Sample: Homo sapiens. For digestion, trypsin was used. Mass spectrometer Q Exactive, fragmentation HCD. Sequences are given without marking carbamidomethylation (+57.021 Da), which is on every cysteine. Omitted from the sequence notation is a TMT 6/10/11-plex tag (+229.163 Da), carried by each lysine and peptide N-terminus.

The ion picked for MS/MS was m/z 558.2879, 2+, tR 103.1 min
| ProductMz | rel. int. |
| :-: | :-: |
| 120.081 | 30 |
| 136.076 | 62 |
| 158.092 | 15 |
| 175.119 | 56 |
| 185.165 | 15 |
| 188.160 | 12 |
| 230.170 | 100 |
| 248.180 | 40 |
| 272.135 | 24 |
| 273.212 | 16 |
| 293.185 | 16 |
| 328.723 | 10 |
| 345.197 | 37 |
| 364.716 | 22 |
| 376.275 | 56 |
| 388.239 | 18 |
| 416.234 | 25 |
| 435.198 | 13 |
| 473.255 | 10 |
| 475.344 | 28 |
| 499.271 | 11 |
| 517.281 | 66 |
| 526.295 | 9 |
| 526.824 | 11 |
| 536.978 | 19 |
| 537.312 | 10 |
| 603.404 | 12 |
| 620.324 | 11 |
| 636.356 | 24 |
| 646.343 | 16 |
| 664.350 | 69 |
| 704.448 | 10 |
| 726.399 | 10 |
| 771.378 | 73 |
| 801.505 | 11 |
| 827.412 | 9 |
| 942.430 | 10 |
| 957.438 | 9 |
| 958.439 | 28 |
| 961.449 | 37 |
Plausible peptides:
1) DATFYNR	secure, 99%
Modifications: only the fixed ones; Calculated mass: 1114.5610 Da; Share of listed intensity explained: 61%; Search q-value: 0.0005; Protein's organism: Homo sapiens
Identified fragments: 120.08 F immonium | 136.08 Y immonium | 158.09 y(1)-NH3 | 175.12 y(1) | 230.17 intact tag | 272.14 y(2)-NH3 | 345.20 b(1) | 388.24 a(2) | 416.23 b(2) | 435.20 y(3)-NH3 | 499.27 b(3)-H2O | 517.28 b(3) | 636.36 a(4) | 646.34 b(4)-H2O | 664.35 b(4) | 771.38 y(6) | 827.41 b(5)